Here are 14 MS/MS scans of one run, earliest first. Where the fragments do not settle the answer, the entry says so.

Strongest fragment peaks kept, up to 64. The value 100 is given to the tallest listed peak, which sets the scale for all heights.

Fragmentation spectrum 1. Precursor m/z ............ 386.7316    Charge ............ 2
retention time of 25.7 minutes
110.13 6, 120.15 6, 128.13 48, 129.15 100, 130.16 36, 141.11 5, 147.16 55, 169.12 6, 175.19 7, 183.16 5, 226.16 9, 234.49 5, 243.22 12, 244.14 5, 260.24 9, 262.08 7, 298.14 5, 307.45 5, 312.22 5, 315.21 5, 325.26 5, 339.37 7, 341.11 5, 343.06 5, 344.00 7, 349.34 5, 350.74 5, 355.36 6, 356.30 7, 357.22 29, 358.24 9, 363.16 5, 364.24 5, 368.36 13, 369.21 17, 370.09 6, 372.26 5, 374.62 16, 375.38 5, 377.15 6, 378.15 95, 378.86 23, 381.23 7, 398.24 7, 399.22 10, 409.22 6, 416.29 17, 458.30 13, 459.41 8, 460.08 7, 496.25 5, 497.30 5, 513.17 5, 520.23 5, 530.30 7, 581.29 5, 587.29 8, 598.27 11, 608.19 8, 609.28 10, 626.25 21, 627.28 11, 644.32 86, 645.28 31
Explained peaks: 129.15 y1-H2O; 147.16 y1; 169.12 b2-NH3; 243.22 y2-NH3; 260.24 y2; 298.14 b3-NH3; 315.21 b3; 357.22 y3; 358.24 y3+i; 378.15 parent-H2O²⁺; 398.24 b4-H2O; 399.22 b4-NH3; 416.29 b4; 458.30 y4; 496.25 b5-NH3; 513.17 b5; 587.29 y5; 609.28 b6-NH3; 626.25 b6; 644.32 y6; 645.28 y6+i
Best candidate: KGETPLK [almost certain, 99%]
Share of listed intensity explained: 59% | Bonds covered: 6 of 6 | Protein: Ankyrin repeat domain-containing protein 11 (Ankrd11, E9Q4F7)

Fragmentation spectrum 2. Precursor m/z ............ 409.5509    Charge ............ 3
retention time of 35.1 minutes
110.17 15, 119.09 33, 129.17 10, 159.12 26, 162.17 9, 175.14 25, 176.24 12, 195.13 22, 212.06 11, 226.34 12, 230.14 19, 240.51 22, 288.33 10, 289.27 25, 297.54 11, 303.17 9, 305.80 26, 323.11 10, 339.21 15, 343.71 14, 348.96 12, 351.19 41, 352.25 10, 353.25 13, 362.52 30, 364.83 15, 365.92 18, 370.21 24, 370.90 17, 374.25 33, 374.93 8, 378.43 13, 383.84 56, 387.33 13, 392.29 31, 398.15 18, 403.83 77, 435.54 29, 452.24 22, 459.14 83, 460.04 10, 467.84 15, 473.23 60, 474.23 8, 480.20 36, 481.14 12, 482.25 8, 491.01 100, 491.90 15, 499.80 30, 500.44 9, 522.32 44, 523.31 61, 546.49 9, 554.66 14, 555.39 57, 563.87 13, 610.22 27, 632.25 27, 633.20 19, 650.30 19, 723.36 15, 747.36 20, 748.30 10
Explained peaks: 110.17 imm(H); 129.17 a1; 175.14 y1; 288.33 y2; 289.27 b5²⁺; 351.19 b3; 352.25 b3+i; 353.25 b6²⁺; 374.25 y6²⁺; 403.83 parent-H2O³⁺; 452.24 a4; 480.20 b4; 481.14 b4+i; 522.32 y4; 650.30 y5; 747.36 y6; 748.30 y6+i
Best candidate: RGHEPQSFIR [almost certain, 99%]
Share of listed intensity explained: 28% | Bonds covered: 6 of 9 | Protein: Testis-specific Y-encoded-like protein 1 (Tspyl1, O88852)

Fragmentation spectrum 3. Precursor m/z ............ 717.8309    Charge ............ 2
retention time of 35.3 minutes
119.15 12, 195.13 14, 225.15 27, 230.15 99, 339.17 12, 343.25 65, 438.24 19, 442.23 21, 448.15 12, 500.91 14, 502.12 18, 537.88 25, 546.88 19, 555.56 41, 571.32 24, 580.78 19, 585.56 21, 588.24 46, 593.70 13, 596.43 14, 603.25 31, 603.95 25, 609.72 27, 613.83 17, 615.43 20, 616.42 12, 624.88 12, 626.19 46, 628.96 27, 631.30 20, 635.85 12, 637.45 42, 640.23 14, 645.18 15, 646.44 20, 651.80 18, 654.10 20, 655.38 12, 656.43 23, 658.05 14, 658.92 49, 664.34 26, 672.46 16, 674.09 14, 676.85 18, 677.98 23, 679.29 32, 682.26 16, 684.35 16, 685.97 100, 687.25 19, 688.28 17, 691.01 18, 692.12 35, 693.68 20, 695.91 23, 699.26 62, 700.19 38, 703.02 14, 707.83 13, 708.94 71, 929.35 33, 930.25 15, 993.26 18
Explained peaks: 230.15 b2; 343.25 b3; 442.23 b4; 448.15 y4; 546.88 y9²⁺; 603.25 y10²⁺; 672.46 b6-H2O; 708.94 parent-H2O²⁺; 993.26 y8
Best candidate: TQLVTM[Oxidation]C[Carbamidomethyl]HM[Oxidation]GPK [highly likely, 95%]
Share of listed intensity explained: 21% | Bonds covered: 4 of 11 | Protein: Transcription elongation factor SPT6 (Supt6h, Q62383)

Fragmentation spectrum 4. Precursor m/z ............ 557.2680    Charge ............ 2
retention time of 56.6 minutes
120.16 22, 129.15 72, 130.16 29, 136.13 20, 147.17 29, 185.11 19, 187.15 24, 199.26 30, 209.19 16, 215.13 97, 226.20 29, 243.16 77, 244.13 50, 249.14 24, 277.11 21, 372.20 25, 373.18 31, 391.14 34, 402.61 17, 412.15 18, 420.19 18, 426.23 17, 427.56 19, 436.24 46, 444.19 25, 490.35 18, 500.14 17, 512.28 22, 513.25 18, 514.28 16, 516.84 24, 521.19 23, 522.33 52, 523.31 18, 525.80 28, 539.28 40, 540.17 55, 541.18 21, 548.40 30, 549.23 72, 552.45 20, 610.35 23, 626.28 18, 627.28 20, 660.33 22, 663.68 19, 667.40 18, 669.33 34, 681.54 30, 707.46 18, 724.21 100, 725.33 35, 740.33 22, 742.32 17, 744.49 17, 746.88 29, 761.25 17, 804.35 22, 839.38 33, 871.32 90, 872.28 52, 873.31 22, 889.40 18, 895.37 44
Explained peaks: no assignments
Best candidate: none found

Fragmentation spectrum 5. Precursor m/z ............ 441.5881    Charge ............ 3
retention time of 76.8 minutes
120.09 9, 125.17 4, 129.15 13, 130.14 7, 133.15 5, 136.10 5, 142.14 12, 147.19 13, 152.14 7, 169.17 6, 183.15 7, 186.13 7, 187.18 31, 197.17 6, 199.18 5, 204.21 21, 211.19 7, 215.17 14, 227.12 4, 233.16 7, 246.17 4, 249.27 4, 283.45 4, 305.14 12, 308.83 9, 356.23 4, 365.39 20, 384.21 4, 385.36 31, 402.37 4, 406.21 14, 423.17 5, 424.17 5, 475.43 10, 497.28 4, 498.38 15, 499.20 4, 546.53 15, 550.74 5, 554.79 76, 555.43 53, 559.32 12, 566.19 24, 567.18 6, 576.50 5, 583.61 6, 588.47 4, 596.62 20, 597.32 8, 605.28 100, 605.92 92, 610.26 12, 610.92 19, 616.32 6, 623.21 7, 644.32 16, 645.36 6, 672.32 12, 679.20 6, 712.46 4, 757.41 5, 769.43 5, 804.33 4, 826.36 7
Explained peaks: no assignments
Best candidate: no confident match

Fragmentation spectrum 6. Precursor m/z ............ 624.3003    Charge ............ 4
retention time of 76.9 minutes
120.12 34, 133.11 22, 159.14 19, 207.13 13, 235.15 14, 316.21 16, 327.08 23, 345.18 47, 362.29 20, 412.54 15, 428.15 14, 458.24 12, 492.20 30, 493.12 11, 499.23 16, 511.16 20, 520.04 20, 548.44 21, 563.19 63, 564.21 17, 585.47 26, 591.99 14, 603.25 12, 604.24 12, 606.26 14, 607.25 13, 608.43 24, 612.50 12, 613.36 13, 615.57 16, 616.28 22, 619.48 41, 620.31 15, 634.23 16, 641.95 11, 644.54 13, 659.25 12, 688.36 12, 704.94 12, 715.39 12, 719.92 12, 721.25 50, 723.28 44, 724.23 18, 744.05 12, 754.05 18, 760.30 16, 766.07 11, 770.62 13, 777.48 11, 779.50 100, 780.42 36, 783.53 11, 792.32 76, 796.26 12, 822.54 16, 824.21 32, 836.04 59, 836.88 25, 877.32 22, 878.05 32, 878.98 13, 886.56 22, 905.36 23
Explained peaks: 120.12 imm(F); 327.08 y3-H2O; 345.18 y3; 362.29 y6²⁺; 492.20 y4; 493.12 y4+i; 520.04 b5 or b14³⁺; 563.19 y5; 564.21 y5+i; 641.95 b11²⁺; 715.39 b12²⁺; 721.25 y19³⁺; 723.28 y6; 724.23 y6+i; 744.05 b13²⁺; 779.50 b14²⁺; 824.21 y7; 836.04 b15²⁺; 877.32 b8; 886.56 b16²⁺
Best candidate: FSVVSDKNHMHFGAITC[Carbamidomethyl]AM[Oxidation]GIR [almost certain, 99%]
Share of listed intensity explained: 45% | Bonds covered: 11 of 21

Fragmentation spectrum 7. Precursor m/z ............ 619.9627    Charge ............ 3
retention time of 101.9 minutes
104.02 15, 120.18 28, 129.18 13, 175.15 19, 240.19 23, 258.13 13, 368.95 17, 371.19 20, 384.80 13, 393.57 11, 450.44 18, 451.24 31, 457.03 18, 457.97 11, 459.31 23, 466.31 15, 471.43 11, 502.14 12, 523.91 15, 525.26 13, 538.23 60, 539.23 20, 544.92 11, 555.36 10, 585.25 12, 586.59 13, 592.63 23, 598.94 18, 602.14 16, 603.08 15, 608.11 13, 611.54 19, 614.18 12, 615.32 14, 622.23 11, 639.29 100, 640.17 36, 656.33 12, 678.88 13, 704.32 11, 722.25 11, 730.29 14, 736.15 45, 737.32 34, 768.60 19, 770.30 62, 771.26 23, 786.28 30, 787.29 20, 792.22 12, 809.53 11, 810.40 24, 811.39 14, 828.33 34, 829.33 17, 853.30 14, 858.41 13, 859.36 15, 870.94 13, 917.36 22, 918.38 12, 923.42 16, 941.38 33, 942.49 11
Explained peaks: 104.02 imm(M); 120.18 imm(F); 175.15 y1; 258.13 b2; 371.19 b3; 451.24 y3; 459.31 y7²⁺; 466.31 b4-H2O; 471.43 b9²⁺; 538.23 y4; 539.23 y4+i; 544.92 b10²⁺; 614.18 parent-H2O³⁺; 622.23 y5-NH3; 639.29 y5; 640.17 y5+i; 656.33 b6; 704.32 b13²⁺; 770.30 y6; 771.26 y6+i; 810.40 b8-H2O; 811.39 b8-H2O+i; 828.33 b8; 829.33 b8+i; 917.36 y7; 918.38 y7+i; 923.42 b9-H2O; 941.38 b9; 942.49 b9+i
Best candidate: EKLLGDGDLM[Oxidation]MTSFER [about even, 55%]; or EKLLGDGDLMM[Oxidation]TSFER [about even, 45%]
Protein: Ankyrin repeat domain-containing protein 11 (Ankrd11, E9Q4F7)

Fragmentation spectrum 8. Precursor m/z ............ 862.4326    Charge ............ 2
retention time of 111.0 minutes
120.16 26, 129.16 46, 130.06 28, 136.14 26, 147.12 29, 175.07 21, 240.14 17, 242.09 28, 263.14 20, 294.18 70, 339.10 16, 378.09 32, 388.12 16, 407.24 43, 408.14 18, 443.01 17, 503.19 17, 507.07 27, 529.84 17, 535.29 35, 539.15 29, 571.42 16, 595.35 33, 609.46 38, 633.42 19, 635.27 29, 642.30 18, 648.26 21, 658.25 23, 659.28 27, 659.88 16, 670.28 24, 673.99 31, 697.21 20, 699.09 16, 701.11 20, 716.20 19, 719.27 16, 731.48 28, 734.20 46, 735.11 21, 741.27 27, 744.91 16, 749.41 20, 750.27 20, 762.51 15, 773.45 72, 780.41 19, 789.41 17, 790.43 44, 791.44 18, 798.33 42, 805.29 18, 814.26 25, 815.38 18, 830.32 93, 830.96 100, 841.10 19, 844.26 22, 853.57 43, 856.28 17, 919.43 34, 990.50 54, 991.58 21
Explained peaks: 129.16 y1-H2O; 147.12 y1; 263.14 b2; 294.18 y2; 378.09 b3; 407.24 y3; 507.07 b4; 535.29 y4; 595.35 b11²⁺; 609.46 y11²⁺; 635.27 b5; 648.26 y5; 673.99 y12²⁺; 716.20 b6-H2O; 719.27 y6; 731.48 y13²⁺; 734.20 b6; 735.11 b6+i; 789.41 b14²⁺ or y14²⁺; 790.43 y7; 791.44 y7+i; 805.29 b7; 853.57 parent-H2O²⁺; 919.43 y8; 990.50 y9; 991.58 y9+i
Best candidate: M[Oxidation]DDEKVAEAALQIFK [almost certain, 99%]
Share of listed intensity explained: 45% | Bonds covered: 13 of 14 | Protein: Sister chromatid cohesion protein PDS5 homolog B (Pds5b, Q4VA53)

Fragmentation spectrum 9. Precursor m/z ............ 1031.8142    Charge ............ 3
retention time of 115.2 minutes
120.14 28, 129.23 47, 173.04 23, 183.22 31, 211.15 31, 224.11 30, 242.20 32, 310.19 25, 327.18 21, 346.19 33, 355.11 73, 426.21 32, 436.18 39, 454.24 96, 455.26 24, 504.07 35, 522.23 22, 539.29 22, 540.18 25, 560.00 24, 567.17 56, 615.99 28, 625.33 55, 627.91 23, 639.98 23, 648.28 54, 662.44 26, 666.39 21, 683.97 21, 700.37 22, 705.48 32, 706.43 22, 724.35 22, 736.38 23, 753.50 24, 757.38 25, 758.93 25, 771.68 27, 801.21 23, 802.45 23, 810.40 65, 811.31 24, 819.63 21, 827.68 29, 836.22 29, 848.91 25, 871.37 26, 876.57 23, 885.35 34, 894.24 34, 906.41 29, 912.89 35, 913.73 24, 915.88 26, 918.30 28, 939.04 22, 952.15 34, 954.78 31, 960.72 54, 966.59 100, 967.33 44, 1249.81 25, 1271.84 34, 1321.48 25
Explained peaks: no assignments
Best candidate: not identified

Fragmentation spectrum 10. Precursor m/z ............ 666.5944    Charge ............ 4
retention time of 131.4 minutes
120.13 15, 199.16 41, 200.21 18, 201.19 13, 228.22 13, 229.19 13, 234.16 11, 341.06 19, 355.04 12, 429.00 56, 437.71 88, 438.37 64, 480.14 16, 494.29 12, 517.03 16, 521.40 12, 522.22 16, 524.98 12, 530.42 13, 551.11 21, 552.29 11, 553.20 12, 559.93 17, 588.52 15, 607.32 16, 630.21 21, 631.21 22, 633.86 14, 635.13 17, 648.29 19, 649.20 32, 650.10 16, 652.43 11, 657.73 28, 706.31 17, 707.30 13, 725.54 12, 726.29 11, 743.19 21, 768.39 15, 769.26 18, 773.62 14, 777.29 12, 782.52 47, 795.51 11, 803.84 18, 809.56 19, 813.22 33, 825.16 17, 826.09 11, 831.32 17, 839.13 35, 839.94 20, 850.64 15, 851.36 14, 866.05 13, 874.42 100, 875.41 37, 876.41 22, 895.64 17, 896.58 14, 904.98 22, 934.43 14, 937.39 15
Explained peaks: no assignments
Best candidate: not identified

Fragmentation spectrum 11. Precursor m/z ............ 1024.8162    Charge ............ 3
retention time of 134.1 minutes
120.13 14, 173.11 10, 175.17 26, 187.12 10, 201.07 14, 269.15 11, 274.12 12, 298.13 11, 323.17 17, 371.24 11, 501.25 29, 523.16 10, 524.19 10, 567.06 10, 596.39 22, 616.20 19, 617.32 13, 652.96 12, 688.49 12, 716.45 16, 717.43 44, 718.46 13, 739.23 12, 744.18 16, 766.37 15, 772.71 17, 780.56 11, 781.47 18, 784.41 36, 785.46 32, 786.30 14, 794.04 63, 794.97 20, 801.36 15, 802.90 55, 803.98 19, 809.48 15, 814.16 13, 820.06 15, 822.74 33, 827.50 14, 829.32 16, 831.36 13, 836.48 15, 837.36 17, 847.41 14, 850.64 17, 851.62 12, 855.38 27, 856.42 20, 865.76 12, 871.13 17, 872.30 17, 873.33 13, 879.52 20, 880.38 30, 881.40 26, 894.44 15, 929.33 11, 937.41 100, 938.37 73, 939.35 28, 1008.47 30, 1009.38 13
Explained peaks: no assignments
Best candidate: no confident match

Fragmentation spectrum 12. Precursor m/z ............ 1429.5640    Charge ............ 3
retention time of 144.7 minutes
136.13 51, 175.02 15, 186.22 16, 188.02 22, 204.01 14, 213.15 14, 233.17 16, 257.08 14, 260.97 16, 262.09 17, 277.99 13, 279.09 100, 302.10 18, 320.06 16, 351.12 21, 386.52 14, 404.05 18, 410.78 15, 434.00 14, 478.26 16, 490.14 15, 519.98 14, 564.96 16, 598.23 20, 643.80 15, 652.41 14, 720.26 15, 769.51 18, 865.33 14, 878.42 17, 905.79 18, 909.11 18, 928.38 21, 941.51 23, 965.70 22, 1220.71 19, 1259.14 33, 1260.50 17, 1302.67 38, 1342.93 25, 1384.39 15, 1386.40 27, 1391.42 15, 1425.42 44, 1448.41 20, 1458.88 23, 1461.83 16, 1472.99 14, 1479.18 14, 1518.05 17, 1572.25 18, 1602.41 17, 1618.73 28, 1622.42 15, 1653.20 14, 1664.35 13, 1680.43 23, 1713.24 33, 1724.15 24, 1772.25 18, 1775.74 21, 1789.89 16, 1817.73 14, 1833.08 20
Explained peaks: no assignments
Best candidate: unassigned

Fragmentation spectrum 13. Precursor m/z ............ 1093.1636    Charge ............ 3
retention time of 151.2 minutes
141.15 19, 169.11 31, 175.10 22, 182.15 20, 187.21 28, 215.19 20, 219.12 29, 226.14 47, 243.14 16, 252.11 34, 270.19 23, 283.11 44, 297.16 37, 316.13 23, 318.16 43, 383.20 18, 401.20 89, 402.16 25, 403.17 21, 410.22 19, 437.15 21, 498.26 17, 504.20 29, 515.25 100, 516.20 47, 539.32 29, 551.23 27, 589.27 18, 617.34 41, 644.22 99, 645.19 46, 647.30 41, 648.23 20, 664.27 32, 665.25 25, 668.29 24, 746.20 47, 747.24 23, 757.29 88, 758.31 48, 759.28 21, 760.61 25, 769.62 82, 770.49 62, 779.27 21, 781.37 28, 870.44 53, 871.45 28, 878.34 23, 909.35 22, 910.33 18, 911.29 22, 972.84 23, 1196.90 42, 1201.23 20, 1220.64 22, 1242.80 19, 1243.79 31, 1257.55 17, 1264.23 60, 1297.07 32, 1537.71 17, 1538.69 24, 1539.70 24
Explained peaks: 175.10 y1; 219.12 b2; 318.16 b3; 383.20 y3-H2O; 401.20 y3; 402.16 y3+i; 498.26 y4-NH3; 504.20 b5; 515.25 y4; 589.27 a6; 617.34 b6; 644.22 y5; 645.19 y5+i; 746.20 b7; 747.24 b7+i; 757.29 y6; 758.31 y6+i; 769.62 y14²⁺; 870.44 y7; 871.45 y7+i; 909.35 b8; 1257.55 y23-H2O²⁺; 1537.71 y14
Best candidate: M[Oxidation]AVDALEYDESAEDANPAGALEEILENPER [highly likely, 90%]
Share of listed intensity explained: 46% | Bonds covered: 13 of 29

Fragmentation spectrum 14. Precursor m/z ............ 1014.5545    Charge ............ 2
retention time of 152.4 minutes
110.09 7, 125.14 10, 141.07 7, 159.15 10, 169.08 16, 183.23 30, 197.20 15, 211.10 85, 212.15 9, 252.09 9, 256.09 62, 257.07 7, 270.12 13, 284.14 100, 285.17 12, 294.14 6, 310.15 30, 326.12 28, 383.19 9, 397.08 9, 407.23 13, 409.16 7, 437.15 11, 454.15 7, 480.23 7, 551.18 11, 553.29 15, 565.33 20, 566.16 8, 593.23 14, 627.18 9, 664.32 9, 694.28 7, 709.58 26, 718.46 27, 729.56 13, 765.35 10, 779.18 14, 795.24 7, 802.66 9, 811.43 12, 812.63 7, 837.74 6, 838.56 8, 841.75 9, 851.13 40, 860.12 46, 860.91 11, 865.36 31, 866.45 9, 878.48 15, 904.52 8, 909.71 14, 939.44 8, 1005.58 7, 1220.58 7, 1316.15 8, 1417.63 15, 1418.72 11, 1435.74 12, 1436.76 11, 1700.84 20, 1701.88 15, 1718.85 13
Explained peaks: no assignments
Best candidate: unidentified

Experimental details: The sample was taken from Mus musculus. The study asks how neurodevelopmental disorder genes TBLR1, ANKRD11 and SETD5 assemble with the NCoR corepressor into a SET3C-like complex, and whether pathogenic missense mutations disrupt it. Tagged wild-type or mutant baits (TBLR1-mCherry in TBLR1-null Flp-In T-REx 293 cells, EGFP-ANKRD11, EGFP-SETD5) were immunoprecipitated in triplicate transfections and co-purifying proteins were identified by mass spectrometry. Sample conditions: material: cells; treatment: bait: wild-type EGFP-ANKRD11. Digestion of the proteins employed trypsin. Ions fragmented via HCD. Fragment m/z values are accurate only to about 0.5.